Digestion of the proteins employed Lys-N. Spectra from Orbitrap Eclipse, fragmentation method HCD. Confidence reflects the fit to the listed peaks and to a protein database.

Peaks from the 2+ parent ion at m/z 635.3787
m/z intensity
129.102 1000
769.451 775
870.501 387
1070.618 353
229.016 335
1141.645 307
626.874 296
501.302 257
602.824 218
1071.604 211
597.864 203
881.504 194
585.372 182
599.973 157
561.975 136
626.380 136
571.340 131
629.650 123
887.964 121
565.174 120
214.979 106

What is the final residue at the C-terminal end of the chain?
Glycine, written G.

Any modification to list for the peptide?
No, nothing to report.

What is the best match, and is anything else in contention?
KATVTPSPVKGKG
Match confidence: firm

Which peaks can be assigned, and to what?
| m/z | ion |
|---|---|
| 585.372 | y6 |
| 769.451 | y8 |
| 870.501 | y9 |
| 1070.618 | y11 |
| 1141.645 | y12 |
| 571.340 | y12^2+ |
| 501.302 | b5 |
| 881.504 | b9 |
| 597.864 | b12^2+ |
| 626.380 | parent-H2O^2+ |
| 626.874 | parent-NH3^2+ |